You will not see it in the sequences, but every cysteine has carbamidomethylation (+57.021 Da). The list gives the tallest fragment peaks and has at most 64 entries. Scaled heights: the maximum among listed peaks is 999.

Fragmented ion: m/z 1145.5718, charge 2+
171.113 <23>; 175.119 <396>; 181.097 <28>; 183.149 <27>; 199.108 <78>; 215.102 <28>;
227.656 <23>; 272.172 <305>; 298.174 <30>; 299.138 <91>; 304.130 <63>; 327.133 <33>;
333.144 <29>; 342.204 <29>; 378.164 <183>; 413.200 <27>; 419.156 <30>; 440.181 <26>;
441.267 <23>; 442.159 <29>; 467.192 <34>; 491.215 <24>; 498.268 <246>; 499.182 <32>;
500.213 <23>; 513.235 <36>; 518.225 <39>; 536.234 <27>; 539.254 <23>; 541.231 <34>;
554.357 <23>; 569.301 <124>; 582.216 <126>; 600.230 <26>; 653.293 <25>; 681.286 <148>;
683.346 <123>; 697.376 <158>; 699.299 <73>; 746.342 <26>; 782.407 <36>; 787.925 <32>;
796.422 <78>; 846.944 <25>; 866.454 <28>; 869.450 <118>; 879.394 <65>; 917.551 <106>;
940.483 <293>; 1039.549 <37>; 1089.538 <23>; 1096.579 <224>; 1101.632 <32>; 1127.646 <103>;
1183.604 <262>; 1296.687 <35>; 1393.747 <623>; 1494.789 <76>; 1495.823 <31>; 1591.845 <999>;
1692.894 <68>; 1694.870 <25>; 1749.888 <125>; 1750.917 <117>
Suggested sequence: VDYYGTPTPLSGVASVNAPEPR, 99%
Theoretical neutral mass: 2289.1277 Da
Precursor error: +0.6 ppm
Explained intensity: 83%
Cleavages seen: 19 of 21
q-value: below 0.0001
Protein: Ribosome-recycling factor (frr, Q1D1I2)
Organism: Myxococcus xanthus
Observed mass: 2289.129 Da
Marked peaks: 175.119 is y1 +R, 272.172 is y2 +P, 498.268 is y4 +PE, 569.301 is y5 +A, 683.346 is y6 +N, 782.407 is y7 +V, 869.450 is y8 +S, 940.483 is y9 +A, 1039.549 is y10 +V, 1096.579 is y11 +G, 1183.604 is y12 +S, 1296.687 is y13 +L, 1393.747 is y14 +P, 697.376 is y14^2, 1494.789 is y15 +T, 1591.845 is y16 +P, 796.422 is y16^2, 1692.894 is y17 +T, 846.944 is y17^2, 1749.888 is y18 +G, 215.102 is b2 +VD, 378.164 is b3 +Y, 541.231 is b4 +Y, 699.299 is b6 +GT, 866.454 is y18-H2O^2, 681.286 is b6-H2O, 879.394 is b8-H2O, 1089.538 is b10-H2O, 513.235 is a4, 171.113 is internal VA, 181.097 is internal TP-H2O, 199.108 is internal TP, 298.174 is internal PLS, 299.138 is internal YY-CO, 327.133 is internal YY, 442.159 is internal DYY, 499.182 is internal DYYG

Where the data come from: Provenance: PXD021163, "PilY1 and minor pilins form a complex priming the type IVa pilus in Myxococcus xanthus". The sample comes from Myxococcus xanthus DK 1622. Sample conditions: strain: DK1622 derivative. For digestion, trypsin was used. Which instrument? Q Exactive.